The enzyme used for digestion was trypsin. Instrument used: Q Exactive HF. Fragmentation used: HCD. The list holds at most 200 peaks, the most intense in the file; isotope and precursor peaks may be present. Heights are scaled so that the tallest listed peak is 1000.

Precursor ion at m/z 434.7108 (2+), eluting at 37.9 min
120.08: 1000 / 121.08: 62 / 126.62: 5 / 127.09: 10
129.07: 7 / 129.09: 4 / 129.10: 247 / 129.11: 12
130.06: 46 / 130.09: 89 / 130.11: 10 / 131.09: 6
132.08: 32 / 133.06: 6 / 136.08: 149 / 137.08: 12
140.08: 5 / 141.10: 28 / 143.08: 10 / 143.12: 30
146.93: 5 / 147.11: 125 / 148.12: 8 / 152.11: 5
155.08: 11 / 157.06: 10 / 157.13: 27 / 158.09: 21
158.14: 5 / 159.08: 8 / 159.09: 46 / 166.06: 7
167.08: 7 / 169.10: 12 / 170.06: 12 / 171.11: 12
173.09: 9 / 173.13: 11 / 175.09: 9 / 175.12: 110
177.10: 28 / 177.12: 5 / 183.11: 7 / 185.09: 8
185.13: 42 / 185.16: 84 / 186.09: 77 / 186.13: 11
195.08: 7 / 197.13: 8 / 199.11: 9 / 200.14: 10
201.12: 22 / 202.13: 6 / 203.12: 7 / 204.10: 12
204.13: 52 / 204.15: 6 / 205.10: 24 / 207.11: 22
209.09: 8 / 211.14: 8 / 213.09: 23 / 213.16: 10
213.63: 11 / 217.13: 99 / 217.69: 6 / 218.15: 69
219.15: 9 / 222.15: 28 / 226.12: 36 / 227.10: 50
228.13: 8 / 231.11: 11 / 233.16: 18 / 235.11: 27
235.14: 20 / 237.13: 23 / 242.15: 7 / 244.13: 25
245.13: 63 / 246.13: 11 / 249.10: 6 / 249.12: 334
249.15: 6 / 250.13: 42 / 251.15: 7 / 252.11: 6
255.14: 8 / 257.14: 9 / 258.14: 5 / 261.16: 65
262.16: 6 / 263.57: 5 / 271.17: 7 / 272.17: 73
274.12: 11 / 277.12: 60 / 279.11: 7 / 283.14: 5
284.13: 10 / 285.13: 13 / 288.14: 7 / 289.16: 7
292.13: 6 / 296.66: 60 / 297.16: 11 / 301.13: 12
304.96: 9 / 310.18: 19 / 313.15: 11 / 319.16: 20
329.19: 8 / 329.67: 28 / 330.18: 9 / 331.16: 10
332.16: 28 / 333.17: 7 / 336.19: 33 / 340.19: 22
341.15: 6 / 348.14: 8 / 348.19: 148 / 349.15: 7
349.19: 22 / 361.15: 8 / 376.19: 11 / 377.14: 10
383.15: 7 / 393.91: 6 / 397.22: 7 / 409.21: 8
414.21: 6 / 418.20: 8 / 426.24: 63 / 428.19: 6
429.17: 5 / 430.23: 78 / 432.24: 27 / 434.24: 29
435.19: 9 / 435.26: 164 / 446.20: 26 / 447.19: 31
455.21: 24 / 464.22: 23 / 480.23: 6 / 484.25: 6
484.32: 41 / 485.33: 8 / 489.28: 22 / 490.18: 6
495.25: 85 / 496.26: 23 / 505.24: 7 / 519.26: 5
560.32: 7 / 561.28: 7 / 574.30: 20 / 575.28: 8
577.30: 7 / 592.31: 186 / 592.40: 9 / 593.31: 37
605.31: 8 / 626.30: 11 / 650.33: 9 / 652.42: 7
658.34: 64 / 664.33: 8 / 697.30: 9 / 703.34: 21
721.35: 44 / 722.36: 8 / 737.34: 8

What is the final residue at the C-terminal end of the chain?
It is lysine (K).

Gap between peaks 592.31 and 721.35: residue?
They sit 129.04 apart, and that matches glutamate (E) (residue mass 129.04).

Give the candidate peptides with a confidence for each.
FEPFSNK, 0.90; FGSFPDAK, 0.05

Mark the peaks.
147.11  y1 +K
261.16  y2 +N
348.19  y3 +S
495.25  y4 +F
592.31  y5 +P
296.66  y5(2+)
721.35  y6 +E
277.12  b2 +FE
129.10  y1-18
130.09  y1-17
244.13  y2-17
330.18  y3-18
331.16  y3-17
574.30  y5-18
575.28  y5-17
288.14  y5-17(2+)
703.34  y6-18
249.12  a2
199.11  int. EP-28
207.11  int. FS-28
209.09  int. EP-18
217.13  int. PF-28
227.10  int. EP
235.11  int. FS
245.13  int. PF
332.16  int. PFS
446.20  int. PFSN
120.08  immonium F
121.08  immonium F isotope
131.09  y1-17 isotope
148.12  y1 isotope
250.13  a2 isotope
262.16  y2 isotope
297.16  y5(2+) isotope
349.19  y3 isotope
496.26  y4 isotope
593.31  y5 isotope
722.36  y6 isotope

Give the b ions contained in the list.
b2.